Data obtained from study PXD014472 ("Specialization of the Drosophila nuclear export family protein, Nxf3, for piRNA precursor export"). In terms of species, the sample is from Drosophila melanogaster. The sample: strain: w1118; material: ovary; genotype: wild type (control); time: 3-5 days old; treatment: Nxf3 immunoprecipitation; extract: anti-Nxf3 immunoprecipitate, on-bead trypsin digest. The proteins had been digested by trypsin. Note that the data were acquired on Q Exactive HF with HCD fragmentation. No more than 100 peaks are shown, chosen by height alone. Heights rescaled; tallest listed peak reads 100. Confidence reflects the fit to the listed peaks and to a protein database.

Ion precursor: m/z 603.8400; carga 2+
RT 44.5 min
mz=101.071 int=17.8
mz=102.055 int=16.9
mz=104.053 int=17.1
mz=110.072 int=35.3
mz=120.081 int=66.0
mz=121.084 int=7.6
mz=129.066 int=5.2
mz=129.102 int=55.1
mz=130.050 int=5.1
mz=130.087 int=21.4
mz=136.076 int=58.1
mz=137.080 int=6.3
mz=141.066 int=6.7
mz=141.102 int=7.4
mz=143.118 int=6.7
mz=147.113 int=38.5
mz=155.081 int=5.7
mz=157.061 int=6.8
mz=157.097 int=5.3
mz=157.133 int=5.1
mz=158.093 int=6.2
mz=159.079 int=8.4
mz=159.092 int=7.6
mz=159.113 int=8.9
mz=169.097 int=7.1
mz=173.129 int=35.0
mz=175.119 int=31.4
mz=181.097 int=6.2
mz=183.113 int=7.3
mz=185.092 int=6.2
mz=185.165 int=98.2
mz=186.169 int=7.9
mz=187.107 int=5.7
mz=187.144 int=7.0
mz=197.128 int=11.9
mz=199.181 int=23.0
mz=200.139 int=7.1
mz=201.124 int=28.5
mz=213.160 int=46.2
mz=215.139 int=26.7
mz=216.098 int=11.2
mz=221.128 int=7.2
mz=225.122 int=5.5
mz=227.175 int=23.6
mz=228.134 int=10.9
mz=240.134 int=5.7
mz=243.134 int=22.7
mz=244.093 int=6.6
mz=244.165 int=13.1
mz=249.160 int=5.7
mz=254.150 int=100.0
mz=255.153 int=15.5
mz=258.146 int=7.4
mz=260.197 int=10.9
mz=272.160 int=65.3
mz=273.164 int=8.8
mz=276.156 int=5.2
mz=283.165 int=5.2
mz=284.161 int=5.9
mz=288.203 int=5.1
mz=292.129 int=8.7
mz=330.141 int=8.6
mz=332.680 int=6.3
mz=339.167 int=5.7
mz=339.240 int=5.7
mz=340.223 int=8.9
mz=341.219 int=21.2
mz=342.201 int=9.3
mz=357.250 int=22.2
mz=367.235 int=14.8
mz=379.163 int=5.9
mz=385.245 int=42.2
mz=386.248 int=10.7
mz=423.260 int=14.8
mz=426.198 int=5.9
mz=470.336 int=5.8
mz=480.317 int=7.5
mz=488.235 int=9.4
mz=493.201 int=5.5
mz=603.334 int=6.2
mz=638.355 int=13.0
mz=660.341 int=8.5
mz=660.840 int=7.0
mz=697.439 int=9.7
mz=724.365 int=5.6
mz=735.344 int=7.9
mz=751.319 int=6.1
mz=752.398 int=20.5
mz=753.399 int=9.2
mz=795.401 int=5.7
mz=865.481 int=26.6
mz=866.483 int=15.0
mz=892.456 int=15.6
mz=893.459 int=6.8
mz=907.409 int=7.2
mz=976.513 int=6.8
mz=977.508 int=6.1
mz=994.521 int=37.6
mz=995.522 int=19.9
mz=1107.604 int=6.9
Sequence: VLELNSQYLK (prob. 0.99)
Mods: none
Molecular formula: C55H91N13O17
Calculated mass: 1205.6656 Da
Share of listed intensity explained: 37%
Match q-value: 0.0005
Source protein: RE69804p (Tpr2, Q8IGL2)
Position in protein: 341-350
Protein's organism: Drosophila melanogaster
Measured neutral mass: 1205.665 Da
Labelled peaks: immonium Q at 101.071, immonium E at 102.055, y1-H2O at 129.102, y1-NH3 at 130.087, immonium Y at 136.076, immonium Y isotope at 137.080, y1 at 147.113, a2 at 185.165, a2 isotope at 186.169, b2 at 213.160, y2 at 260.197, internal-NSQ at 330.141, b3 at 342.201, internal-SQY at 379.163, y3 at 423.260, internal-NSQY at 493.201, y5 at 638.355, y6 at 752.398, y6 isotope at 753.399, y7 at 865.481, y7 isotope at 866.483, y8-H2O at 976.513, y8-H2O isotope at 977.508, y8 at 994.521, y8 isotope at 995.522, y9 at 1107.604